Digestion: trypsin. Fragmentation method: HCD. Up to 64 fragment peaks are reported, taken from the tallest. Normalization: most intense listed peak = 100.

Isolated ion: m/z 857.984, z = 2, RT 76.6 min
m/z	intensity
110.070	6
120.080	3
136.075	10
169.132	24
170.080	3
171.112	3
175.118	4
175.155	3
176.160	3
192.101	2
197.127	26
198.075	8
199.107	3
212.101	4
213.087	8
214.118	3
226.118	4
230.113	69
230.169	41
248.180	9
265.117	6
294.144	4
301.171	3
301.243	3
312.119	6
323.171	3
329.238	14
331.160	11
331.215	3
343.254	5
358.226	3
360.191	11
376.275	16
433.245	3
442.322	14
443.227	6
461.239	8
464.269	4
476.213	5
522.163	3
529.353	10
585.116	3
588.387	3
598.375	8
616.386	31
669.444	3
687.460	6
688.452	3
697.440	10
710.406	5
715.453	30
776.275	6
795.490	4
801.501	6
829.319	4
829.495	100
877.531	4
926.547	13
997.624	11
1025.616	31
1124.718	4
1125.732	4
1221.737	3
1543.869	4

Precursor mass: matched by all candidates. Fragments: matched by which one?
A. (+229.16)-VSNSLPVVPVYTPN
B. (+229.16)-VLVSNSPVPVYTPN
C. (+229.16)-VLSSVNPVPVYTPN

Option C, (+229.16)-VLSSVNPVPVYTPN. Number of matched b and y ions: 6 for A, 8 for B and 11 for C.

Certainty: 0.99
Fragment annotation: 230.11 is y2, 331.16 is y3, 329.24 is b1, 442.32 is b2, 529.35 is b3, 616.39 is b4, 715.45 is b5, 829.50 is b6, 926.55 is b7, 1025.62 is b8, 1221.74 is b10, 212.10 is y2-H2O, 213.09 is y2-NH3, 476.21 is y4-H2O, 598.38 is b4-H2O, 697.44 is b5-H2O, 301.24 is a1, 588.39 is a4, 687.46 is a5, 801.50 is a6, 997.62 is a8, 169.13 is internal PV-CO, 171.11 is internal TP-CO, 197.13 is internal PV, 199.11 is internal TP, 214.12 is internal VN, 265.12 is internal YT, 360.19 is internal PVY, 461.24 is internal PVYT, 136.08 is immonium Y, 230.17 is tag ion